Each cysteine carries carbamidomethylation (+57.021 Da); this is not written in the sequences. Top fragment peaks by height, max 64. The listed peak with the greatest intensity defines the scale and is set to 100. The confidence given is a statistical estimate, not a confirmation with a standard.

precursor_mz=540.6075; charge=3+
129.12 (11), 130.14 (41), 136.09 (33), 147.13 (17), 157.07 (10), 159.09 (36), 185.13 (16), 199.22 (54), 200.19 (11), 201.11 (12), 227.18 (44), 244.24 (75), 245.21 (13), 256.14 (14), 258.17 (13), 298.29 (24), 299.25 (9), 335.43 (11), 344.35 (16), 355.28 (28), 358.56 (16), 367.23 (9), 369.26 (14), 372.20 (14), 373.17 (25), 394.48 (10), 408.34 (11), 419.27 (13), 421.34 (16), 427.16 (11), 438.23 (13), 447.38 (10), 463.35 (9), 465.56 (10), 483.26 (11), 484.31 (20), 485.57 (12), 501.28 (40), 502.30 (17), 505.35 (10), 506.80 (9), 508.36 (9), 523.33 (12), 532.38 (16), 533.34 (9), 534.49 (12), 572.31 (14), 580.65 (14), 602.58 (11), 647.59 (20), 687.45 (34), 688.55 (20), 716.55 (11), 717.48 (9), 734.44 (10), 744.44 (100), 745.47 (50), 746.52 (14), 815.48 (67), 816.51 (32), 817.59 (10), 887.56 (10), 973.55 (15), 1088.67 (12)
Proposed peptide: LLAAYDSAAGWQEPK
Estimated probability: 99%
Other possibilities: nothing close
Modifications: none
Monoisotopic mass: 1618.7991 Da
Explained intensity: 64%
Bond coverage: 12 of 14
Precursor neutral mass: 1618.801 Da
Ions assigned:
130.14: y1-NH3+
136.09: immonium Y
147.13: y1+
159.09: immonium W
199.22: a2+
227.18: b2+
244.24: y2+
298.29: b3+
344.35: y5++
355.28: y3-H2O+
369.26: b4+
394.48: b8-H2O++
408.34: y7++
484.31: y4-NH3+
501.28: y4+
502.30: y4+ iso1
532.38: b5+
687.45: y5+
688.55: y5+ iso1
734.44: b7+
744.44: y6+
745.47: y6+ iso1
815.48: y7+
816.51: y7+ iso1
973.55: y9+
1088.67: y10+

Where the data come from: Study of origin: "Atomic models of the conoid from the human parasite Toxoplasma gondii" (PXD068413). Species sampled: Toxoplasma gondii. Protease: trypsin. Which instrument? Orbitrap Eclipse. Expect fragment mass errors of up to 0.5 m/z.